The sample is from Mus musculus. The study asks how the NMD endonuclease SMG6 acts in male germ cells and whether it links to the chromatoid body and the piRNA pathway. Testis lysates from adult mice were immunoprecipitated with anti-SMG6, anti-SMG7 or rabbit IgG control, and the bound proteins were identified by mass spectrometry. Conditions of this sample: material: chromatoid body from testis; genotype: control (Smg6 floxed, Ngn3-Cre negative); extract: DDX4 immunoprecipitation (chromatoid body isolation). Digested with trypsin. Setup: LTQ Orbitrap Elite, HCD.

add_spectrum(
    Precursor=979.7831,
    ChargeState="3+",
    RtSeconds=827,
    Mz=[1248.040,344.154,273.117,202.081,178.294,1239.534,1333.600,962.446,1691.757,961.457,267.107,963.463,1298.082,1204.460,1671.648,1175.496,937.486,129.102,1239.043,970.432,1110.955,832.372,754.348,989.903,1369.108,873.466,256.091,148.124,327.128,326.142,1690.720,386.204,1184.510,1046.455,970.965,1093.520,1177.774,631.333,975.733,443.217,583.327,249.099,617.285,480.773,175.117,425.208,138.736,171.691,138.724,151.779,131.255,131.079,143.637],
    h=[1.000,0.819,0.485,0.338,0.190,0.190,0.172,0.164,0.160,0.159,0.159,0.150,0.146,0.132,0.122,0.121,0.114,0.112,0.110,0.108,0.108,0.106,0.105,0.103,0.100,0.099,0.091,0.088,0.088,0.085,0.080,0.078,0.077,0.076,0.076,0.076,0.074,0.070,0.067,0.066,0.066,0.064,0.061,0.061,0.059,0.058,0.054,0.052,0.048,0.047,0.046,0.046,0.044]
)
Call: NSAAVPGEEEREDFDTSTENKNIEQK (confidence 0.60)
Interpreted peaks: y1-H2O (129.102) | b2 (202.081) | b3-NH3 (256.091) | b3 (273.117) | b4-H2O (326.142) | b4-NH3 (327.128) | b4 (344.154) | y3-H2O (386.204) | b5-H2O (425.208) | b5 (443.217) | y5 (631.333) | y7 (873.466) | y21-H2O 2+ (1239.043) | y21-NH3 2+ (1239.534) | y21 2+ (1248.040)